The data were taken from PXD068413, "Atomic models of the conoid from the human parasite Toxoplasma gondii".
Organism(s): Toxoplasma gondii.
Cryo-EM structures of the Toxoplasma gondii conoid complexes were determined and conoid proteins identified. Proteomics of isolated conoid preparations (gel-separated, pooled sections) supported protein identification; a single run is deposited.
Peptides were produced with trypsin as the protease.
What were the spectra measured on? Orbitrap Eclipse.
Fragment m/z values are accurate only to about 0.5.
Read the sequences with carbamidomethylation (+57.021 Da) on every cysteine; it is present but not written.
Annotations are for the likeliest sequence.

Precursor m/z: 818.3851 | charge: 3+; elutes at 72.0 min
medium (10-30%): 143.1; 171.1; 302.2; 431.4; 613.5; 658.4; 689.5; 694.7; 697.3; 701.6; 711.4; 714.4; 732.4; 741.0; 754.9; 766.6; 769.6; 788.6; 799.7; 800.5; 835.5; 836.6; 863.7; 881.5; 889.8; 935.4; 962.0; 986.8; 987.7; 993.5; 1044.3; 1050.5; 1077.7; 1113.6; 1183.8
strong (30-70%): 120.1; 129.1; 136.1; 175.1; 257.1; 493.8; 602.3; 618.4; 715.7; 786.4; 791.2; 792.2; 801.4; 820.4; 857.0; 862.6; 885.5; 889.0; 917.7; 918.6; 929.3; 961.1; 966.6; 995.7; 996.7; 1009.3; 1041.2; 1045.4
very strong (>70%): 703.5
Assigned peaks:
- 120.1: F immonium
- 136.1: Y immonium
- 143.1: a2
- 171.1: b2
- 175.1: y1
- 302.2: b3
- 602.3: y5
- 694.7: y18+++
- 791.2: y13++
- 862.6: y7
- 889.0: y15++
- 917.7: y16++
- 961.1: y17++
- 1041.2: y18++
- 1183.8: y10
First choice: AVMACSGPVYSM(+15.99)AHLFLPDSQR, probability 99%
Formula: C106H165N29O32S3 | Intensity explained: 25% | Bond coverage: 11 of 21 | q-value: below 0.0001 | Protein: Proteophosphoglycan ppg4, related (TGME49_224540, S8F0G0) | Organism: Toxoplasma gondii | Measured neutral mass: 2452.133 Da | Order not shown by the fragments: A1-V2, P8-V9, Y10-M12, A13-L15, F16-L17, P18-Q21